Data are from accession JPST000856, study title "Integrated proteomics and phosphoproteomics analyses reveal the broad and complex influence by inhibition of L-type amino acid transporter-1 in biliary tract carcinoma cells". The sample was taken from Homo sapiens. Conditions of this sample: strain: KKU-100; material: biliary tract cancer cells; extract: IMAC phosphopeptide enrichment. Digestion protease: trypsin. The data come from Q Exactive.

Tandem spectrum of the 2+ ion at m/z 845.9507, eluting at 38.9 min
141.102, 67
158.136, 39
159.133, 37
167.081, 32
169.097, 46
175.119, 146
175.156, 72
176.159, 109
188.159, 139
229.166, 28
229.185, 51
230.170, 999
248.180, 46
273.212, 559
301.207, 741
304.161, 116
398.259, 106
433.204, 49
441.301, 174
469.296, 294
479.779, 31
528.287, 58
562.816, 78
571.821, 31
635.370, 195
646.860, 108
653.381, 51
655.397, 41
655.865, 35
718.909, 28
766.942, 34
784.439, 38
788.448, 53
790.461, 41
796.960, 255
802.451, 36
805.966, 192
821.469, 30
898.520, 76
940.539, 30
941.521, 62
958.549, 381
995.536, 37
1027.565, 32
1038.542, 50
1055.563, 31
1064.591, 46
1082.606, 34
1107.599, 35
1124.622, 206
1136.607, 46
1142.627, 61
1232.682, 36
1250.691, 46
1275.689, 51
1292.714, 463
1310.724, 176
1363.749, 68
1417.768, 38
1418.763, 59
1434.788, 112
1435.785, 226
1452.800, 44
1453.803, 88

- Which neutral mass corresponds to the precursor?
  Evaluating 2 × (m/z − 1.00728) gives 1689.887 Da.

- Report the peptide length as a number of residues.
  A total of 11 residues.

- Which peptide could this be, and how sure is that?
  * [TMT6plex]-APAPS[Phospho]PAK[TMT6plex]EER | 99%

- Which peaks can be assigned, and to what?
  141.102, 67 internal PA-28
158.136, 39 n/a
159.133, 37 n/a
167.081, 32 n/a
169.097, 46 internal PA
175.119, 146 y1
175.156, 72 n/a
176.159, 109 n/a
188.159, 139 n/a
229.166, 28 n/a
229.185, 51 n/a
230.170, 999 cleaved tag
248.180, 46 n/a
273.212, 559 a1
301.207, 741 b1
304.161, 116 y2
398.259, 106 b2
433.204, 49 y3
441.301, 174 a3
469.296, 294 b3
479.779, 31 y6(2+)
528.287, 58 n/a
562.816, 78 y8-98(2+)
571.821, 31 n/a
635.370, 195 b5-98
646.860, 108 y10-98(2+)
653.381, 51 n/a
655.397, 41 internal PAK[TMT6plex]E
655.865, 35 n/a
718.909, 28 n/a
766.942, 34 n/a
784.439, 38 internal PAK[TMT6plex]EE
788.448, 53 n/a
790.461, 41 y4
796.960, 255 precursor-98(2+)
802.451, 36 n/a
805.966, 192 n/a
821.469, 30 n/a
898.520, 76 n/a
940.539, 30 y6-18
941.521, 62 y6-17
958.549, 381 y6
995.536, 37 n/a
1027.565, 32 y7-98
1038.542, 50 n/a
1055.563, 31 n/a
1064.591, 46 n/a
1082.606, 34 n/a
1107.599, 35 n/a
1124.622, 206 y8-98
1136.607, 46 n/a
1142.627, 61 n/a
1232.682, 36 n/a
1250.691, 46 n/a
1275.689, 51 n/a
1292.714, 463 y10-98
1310.724, 176 n/a
1363.749, 68 n/a
1417.768, 38 n/a
1418.763, 59 n/a
1434.788, 112 n/a
1435.785, 226 n/a
1452.800, 44 n/a
1453.803, 88 n/a

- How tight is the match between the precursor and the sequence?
  The error is +0.7 ppm relative to the theoretical m/z of 845.9501.

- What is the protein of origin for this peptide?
  Paralemmin-1 (PALM, O75781), residues 120 to 130.

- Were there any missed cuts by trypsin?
  1 altogether: after K8.

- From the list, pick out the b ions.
  b1, b2 and b3.